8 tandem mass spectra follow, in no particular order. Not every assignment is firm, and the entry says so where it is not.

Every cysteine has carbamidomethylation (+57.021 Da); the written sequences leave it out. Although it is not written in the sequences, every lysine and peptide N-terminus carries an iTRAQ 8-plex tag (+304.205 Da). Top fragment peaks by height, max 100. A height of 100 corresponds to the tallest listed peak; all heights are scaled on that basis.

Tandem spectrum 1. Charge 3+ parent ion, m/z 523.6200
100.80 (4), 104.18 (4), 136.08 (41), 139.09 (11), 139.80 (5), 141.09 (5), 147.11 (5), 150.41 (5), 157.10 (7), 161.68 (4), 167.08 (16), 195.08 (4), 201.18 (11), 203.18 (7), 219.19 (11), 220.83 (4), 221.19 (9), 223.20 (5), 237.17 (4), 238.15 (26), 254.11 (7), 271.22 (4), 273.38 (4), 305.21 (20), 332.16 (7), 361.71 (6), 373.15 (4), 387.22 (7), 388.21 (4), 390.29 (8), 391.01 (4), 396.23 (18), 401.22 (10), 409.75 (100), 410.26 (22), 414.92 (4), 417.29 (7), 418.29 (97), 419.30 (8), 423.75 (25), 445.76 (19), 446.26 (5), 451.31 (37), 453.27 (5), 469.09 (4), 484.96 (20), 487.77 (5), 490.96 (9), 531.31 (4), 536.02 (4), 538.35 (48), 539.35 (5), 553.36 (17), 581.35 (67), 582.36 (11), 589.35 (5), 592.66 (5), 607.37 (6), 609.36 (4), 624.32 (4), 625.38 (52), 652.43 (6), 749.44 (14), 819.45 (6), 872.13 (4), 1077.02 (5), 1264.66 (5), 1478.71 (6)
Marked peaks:
y1 +K	451.31
y2 +S	538.35
y4^2 +LS[+79.9663]	409.75
b1 +P[+15.9949]	418.29
b2 +Y	581.35
b3 +A	652.43
y3-H3PO4	607.37
y5-H3PO4	819.45
y6-H3PO4^2	445.76
b5-H2O^2	423.75
a1	390.29
a2	553.36
a3	624.32
parent-H3PO4^3	490.96
Y immonium	136.08
b1 iso1	419.30
y2 iso1	539.35
b2 iso1	582.36
Candidate sequences:
- P[+15.9949]YAVLS[+79.9663]SK [98%]
Matched intensity: 55%

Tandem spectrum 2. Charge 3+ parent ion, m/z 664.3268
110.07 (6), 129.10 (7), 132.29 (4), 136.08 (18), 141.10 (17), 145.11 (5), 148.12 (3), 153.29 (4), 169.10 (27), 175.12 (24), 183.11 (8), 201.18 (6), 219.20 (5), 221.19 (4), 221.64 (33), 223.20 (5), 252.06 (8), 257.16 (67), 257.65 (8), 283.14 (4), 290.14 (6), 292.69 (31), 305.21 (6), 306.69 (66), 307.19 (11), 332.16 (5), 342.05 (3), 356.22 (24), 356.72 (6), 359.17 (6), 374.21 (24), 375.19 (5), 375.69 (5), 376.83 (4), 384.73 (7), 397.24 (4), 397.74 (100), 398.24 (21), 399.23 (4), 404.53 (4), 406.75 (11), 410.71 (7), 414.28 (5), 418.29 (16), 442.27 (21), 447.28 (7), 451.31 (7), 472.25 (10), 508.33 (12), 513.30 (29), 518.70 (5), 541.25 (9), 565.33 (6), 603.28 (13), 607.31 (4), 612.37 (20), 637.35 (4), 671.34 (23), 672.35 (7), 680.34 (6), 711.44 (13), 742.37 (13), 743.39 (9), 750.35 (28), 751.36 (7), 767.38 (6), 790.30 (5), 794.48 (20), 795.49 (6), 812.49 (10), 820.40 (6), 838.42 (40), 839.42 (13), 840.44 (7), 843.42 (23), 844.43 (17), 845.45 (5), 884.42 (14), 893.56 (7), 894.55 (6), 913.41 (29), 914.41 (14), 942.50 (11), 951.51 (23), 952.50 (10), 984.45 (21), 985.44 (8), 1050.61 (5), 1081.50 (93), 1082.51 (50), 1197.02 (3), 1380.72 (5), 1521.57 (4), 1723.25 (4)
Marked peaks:
y1 +R	175.12
y4 +AS[+79.9663]Q	541.25
y5 +A	612.37
y5^2	306.69
y6 +V	711.44
y6^2	356.22
b2 +AH	513.30
b2^2	257.16
b6^2	472.25
b11^3	508.33
y7-H3PO4	794.48
y7-H3PO4^2	397.74
y12-H3PO4	1380.72
b5-H2O	812.49
H immonium	110.07
Y immonium	136.08
y7-H3PO4 iso1	795.49
Candidate sequences:
- AHPYGIRT[+79.9663]VAAS[+79.9663]QR [65%]
- AHPY[+79.9663]GIRTVAAS[+79.9663]QR [25%]

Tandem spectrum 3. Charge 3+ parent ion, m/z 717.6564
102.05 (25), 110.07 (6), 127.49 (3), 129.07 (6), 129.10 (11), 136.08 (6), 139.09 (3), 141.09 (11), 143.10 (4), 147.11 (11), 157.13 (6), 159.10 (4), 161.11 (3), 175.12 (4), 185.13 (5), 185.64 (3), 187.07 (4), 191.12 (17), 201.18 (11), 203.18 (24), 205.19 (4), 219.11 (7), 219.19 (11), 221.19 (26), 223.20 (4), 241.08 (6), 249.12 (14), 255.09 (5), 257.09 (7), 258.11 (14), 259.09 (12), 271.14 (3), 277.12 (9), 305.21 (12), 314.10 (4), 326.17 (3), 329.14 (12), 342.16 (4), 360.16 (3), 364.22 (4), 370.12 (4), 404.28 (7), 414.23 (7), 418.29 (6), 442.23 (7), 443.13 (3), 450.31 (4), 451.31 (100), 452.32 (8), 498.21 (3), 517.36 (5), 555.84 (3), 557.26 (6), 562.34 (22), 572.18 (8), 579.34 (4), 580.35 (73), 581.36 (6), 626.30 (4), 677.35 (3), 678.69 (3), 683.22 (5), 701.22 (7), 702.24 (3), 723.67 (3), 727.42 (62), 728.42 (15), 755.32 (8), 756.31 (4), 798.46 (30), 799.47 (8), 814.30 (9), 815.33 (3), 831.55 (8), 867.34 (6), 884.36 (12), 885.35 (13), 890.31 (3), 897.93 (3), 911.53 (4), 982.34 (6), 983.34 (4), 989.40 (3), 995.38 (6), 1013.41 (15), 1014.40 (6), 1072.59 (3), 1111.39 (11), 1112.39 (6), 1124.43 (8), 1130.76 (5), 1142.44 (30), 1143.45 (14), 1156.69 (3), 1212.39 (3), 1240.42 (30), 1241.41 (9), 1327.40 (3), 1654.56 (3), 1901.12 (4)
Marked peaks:
y2 +AP	187.07
y3 +A	258.11
y8	814.30
y9 +P	911.53
y10 +A	982.34
y11 +E	1111.39
b4	884.36
b7 +REA	1240.42
b10^2 +PEE	798.46
b4-NH3	867.34
b7-H3PO4	1142.44
a1	414.23
H immonium	110.07
y8 iso1	815.33
y10 iso1	983.34
y11 iso1	1112.39
b7-H3PO4 iso1	1143.45
b7 iso1	1241.41
Candidate sequences:
- HT[+79.9663]M[+15.9949]NREAPEENPSAAP [45%]
- HTM[+15.9949]NREAPEENPS[+79.9663]AAP [45%]

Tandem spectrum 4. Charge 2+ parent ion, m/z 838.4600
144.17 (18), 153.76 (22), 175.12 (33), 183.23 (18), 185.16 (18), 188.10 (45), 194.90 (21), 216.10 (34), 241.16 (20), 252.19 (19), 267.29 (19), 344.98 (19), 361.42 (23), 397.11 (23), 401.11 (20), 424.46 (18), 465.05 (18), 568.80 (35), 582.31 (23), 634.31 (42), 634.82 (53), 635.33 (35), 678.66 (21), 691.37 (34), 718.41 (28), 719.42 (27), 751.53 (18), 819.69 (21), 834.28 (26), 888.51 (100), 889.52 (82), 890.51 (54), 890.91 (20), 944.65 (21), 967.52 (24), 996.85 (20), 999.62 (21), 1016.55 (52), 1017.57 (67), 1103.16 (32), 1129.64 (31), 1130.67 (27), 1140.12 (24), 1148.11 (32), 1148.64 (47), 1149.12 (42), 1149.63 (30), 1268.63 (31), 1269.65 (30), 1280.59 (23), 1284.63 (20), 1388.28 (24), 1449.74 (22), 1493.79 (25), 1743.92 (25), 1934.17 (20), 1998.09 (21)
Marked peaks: no assignments
Candidate sequences: none found

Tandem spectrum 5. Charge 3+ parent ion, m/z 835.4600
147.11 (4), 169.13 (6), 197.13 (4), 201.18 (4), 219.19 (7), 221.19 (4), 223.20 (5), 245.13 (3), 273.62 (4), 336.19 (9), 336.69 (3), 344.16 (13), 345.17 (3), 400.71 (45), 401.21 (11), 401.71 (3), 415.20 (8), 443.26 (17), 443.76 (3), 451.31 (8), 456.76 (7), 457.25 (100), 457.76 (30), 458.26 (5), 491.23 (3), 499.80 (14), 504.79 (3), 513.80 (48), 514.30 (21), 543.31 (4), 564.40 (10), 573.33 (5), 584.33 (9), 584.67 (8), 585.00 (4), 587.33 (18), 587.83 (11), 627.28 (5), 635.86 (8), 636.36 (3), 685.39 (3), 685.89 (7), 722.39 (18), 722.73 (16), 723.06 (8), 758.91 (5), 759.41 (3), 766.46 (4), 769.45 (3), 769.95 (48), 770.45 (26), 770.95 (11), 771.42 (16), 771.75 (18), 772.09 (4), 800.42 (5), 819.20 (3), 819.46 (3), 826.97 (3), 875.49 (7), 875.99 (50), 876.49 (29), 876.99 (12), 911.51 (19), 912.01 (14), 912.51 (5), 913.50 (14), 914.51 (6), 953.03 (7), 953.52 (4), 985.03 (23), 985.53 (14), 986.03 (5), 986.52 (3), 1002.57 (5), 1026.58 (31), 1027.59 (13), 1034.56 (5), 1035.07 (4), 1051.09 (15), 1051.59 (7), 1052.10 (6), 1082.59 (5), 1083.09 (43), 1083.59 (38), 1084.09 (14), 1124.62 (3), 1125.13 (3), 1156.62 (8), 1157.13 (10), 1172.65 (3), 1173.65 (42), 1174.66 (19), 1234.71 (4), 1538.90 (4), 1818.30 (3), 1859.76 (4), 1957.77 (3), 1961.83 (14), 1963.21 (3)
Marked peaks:
y1 +K	451.31
y3 +YW	800.42
y3^2	400.71
y4 +L	913.50
y4^2	457.25
y5 +L	1026.58
y5^2	513.80
y6 +F	1173.65
y6^2	587.33
y6-NH3	1156.62
y4 iso1	914.51
y6 iso1	1174.66
Candidate sequences:
- S[+79.9663]P[+15.9949]TYGIRRFLLYWK [80%]

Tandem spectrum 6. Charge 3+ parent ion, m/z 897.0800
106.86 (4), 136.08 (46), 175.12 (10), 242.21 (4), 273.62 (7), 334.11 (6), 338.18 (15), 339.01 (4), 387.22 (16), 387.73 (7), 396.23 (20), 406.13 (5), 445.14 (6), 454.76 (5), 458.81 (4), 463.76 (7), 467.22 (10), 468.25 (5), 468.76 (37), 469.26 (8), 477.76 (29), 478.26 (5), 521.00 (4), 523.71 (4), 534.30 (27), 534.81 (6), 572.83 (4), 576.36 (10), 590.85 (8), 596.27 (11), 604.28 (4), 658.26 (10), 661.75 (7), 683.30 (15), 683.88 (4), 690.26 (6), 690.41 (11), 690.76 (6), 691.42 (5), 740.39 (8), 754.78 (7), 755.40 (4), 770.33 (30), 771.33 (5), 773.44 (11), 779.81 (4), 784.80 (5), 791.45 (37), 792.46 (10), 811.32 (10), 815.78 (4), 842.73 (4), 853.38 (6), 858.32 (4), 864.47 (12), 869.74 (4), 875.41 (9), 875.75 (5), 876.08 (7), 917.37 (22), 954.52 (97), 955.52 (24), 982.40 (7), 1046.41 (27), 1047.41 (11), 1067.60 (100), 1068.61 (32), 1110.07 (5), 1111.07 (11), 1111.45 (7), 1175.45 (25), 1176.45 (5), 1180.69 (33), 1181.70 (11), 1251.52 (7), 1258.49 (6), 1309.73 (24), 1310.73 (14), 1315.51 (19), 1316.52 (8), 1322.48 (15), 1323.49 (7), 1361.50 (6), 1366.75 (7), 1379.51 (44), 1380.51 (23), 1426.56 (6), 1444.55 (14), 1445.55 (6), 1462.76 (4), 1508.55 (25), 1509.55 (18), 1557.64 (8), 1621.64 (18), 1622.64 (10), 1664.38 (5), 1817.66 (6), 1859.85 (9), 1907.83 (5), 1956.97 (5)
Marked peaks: no assignments
Candidate sequences: not identified

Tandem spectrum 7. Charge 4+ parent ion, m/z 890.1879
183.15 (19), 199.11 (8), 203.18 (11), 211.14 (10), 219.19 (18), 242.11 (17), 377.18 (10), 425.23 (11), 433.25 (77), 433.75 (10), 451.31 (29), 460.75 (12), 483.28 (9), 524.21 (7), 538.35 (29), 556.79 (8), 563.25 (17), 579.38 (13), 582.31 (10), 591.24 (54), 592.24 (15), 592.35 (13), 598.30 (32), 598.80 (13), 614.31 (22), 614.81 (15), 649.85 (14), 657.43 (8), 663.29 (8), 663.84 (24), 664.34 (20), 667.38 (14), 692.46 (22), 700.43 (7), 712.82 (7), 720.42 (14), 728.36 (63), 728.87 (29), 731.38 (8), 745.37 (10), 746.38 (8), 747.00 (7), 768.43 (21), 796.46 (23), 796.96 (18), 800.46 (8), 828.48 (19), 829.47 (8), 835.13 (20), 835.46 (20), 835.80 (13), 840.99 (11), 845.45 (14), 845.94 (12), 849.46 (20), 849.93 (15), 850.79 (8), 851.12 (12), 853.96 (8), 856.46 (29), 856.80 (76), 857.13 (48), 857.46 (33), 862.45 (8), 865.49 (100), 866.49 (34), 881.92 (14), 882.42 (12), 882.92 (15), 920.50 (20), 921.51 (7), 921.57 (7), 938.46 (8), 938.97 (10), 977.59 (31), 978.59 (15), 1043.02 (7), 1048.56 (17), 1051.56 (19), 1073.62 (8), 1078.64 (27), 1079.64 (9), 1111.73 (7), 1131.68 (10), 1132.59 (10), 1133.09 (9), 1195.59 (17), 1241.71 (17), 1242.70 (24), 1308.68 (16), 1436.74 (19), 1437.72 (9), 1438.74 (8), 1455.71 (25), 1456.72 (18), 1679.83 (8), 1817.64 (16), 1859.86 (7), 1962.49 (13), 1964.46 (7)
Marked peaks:
y5	591.24
y6 +T	692.46
y9 +RRK	1436.74
y11^2 +LR	853.96
y12^2 +G	881.92
y13^2 +L	938.97
b1 +Q	433.25
b3 +ET	663.29
b10-H3PO4	1455.71
b5 or b12-H3PO4^2	849.46
parent-H3PO4^4	865.49
y5 iso1	592.24
y9 iso1	1437.72
b10-H3PO4 iso1	1456.72
Candidate sequences:
- QETADT[+79.9663]S[+79.9663]EP[+15.9949]NELGLRRRKTGREET [80%]
- QETADTS[+79.9663]EP[+15.9949]NELGLRRRKTGREET[+79.9663] [5%]

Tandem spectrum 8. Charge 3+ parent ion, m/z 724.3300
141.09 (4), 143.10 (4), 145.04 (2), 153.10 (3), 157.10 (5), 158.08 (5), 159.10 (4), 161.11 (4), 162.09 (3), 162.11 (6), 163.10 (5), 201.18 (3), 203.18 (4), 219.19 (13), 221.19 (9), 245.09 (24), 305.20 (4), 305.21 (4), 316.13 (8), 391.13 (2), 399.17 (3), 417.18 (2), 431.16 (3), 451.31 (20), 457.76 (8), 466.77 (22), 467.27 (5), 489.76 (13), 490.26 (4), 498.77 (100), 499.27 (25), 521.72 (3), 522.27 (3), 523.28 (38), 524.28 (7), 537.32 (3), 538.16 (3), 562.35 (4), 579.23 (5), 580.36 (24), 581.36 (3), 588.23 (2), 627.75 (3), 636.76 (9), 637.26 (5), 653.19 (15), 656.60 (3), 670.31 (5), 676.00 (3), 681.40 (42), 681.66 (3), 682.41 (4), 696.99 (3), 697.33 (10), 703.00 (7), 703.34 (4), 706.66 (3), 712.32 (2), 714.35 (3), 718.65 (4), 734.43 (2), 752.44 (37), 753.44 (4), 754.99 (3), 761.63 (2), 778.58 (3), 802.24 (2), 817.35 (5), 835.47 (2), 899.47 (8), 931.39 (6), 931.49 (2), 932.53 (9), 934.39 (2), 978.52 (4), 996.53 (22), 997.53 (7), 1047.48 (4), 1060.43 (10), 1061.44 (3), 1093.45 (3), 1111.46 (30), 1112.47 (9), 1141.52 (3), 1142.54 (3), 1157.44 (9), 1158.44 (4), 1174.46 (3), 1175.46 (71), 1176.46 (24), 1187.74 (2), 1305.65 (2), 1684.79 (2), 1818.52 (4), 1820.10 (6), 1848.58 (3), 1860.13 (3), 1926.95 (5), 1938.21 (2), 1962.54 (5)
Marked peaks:
y1 +K	451.31
y2 +E	580.36
y6	1060.43
y7 +D	1175.46
y7^2	588.23
y8^2 +E	653.19
b5	996.53
b5^2	498.77
b6 +D	1111.46
b8^2 +PM	670.31
y2-H2O	562.35
y4-H3PO4	734.43
y7-H2O	1157.44
b5-H2O	978.52
b6-H2O	1093.45
y2 iso1	581.36
b5 iso1	997.53
y6 iso1	1061.44
b6 iso1	1112.47
y7-H2O iso1	1158.44
y7 iso1	1176.46
Candidate sequences:
- WMMNEDPMAT[+79.9663]EK [99%]
Matched intensity: 42%

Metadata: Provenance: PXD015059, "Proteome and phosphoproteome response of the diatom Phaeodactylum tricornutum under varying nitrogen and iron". Species of origin: Phaeodactylum tricornutum. The measurements were made on LTQ Orbitrap Velos. Fragments were measured at unit resolution, so match them within 0.5 m/z.